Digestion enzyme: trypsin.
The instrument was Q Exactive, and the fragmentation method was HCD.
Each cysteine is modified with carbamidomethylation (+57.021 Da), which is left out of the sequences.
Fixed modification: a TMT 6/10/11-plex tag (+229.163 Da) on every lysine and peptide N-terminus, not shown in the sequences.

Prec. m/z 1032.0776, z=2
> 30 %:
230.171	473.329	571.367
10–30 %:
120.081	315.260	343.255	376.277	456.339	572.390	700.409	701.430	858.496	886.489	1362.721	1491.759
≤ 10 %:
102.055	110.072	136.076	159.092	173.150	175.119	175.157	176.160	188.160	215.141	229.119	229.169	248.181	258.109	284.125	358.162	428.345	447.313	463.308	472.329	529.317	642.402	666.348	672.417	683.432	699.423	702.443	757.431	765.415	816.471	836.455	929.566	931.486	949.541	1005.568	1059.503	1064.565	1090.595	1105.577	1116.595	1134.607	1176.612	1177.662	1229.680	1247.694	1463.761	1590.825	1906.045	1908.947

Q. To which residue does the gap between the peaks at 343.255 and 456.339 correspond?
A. It works out to 113.084, which fits leucine or isoleucine (L/I) (residue mass 113.084).

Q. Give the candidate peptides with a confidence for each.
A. LLDEWFTLDEVPK [99%]

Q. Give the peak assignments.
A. 473.329 y(2) | 230.171 whole tag | 571.367 b(3) | 700.409 b(4) | 376.277 y(1) | 343.255 b(1) | 886.489 b(5) | 1362.721 b(9) | 120.081 imm F | 1491.759 b(10) | 456.339 b(2) | 315.260 a(1) | 858.496 a(5) | 1134.607 b(7) | 816.471 y(5) | 1590.825 b(11) | 1116.595 b(7)-H2O | 672.417 a(4) | 1177.662 y(8) | 159.092 imm W | 1247.694 b(8) | 683.432 y(4)-H2O | 229.119 internal-LD | 102.055 imm E | 1229.680 b(8)-H2O | 428.345 a(2) | 1463.761 a(10) | 215.141 internal-TL | 358.162 internal-LDE

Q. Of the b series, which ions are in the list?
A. b1, b2, b3, b4, b5, b7, b8, b9, b10 and b11.

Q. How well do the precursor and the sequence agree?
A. The error is +0.7 ppm, given a calculated m/z of 1032.0769.

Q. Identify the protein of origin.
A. Extended synaptotagmin-2 (ESYT2, A0FGR8), residues 484 to 496.

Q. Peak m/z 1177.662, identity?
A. Ion: y(8). m/z: 1177.662. Corresponds to the last 8 residues (FTLDEVPK), charge 1+.